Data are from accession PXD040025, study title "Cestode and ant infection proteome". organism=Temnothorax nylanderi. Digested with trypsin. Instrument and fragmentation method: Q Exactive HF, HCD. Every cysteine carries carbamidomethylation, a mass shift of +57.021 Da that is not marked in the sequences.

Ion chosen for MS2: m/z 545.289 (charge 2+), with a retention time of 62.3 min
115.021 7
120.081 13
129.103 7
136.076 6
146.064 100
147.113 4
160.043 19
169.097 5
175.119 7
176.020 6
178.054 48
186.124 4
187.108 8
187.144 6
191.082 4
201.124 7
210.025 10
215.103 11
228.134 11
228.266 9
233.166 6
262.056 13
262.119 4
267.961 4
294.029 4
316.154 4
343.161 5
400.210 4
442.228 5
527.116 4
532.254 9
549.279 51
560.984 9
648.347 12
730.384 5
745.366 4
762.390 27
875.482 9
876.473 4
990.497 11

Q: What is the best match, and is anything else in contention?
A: VDINVPNYR
P(correct): 99%

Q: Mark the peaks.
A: 136.076: immonium Y, 175.119: y1, 187.108: a2, 215.103: b2, 343.161: internal-DIN, 442.228: b4, 532.254: y4-17, 549.279: y4, 648.347: y5, 745.366: y6-17, 762.390: y6, 875.482: y7, 990.497: y8

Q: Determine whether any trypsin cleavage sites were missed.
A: Zero.